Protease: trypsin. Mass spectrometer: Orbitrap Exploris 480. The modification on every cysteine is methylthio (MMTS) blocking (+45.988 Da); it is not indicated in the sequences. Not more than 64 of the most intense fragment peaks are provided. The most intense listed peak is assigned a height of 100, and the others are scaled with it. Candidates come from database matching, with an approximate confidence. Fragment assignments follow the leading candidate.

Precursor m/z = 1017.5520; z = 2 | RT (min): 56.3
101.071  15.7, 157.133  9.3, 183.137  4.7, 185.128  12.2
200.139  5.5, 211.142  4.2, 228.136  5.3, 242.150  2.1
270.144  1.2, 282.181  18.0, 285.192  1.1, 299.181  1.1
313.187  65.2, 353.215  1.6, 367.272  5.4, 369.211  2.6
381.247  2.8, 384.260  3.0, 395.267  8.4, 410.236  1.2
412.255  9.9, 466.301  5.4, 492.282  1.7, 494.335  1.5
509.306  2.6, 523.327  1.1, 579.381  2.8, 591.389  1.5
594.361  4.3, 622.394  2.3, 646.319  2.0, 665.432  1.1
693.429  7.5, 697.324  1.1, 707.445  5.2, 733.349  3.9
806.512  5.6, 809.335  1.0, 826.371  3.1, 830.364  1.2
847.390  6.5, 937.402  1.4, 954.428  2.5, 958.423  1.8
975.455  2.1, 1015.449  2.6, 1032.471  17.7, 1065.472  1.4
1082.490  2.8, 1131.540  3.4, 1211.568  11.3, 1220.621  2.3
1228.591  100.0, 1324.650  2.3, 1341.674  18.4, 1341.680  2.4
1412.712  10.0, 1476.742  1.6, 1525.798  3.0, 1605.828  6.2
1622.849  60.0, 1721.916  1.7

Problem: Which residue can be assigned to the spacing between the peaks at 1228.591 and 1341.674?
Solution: A gap of 113.083 fits leucine or isoleucine (L/I), residue mass 113.084.

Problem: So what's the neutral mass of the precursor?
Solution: 2033.089 Da; that is (m/z − 1.00728) times 2.

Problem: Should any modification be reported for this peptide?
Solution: No, none.

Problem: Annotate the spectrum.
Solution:
- 646.319: y5
- 733.349: y6 +S
- 847.390: y7 +N
- 975.455: y8 +Q
- 1032.471: y9 +G
- 1131.540: y10 +V
- 1228.591: y11 +P
- 1341.674: y12 +L
- 1412.712: y13 +A
- 1525.798: y14 +L
- 1622.849: y15 +P
- 1721.916: y16 +V
- 185.128: b2 +AI
- 313.187: b3 +Q
- 412.255: b4 +V
- 509.306: b5 +P
- 622.394: b6 +L
- 693.429: b7 +A
- 806.512: b8 +L
- 830.364: y7-17
- 958.423: y8-17
- 1015.449: y9-17
- 1211.568: y11-17
- 1324.650: y12-17
- 1605.828: y15-17
- 492.282: b5-17
- 157.133: a2
- 285.192: a3
- 384.260: a4
- 665.432: a7
- 200.139: int(QV-28)
- 228.136: int(QV)
- 242.150: int(IQ)
- 282.181: int(PLA)
- 381.247: int(VPLA)
- 395.267: int(PLAL)
- 591.389: int(PLALPV)
- 101.071: imm Q

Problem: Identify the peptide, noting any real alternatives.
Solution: AIQVPLALPVGQNSNEQQK (99%)

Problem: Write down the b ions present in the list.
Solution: b2, b3, b4, b5, b6, b7 and b8.

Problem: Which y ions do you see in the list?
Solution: y5, y6, y7, y8, y9, y10, y11, y12, y13, y14, y15 and y16.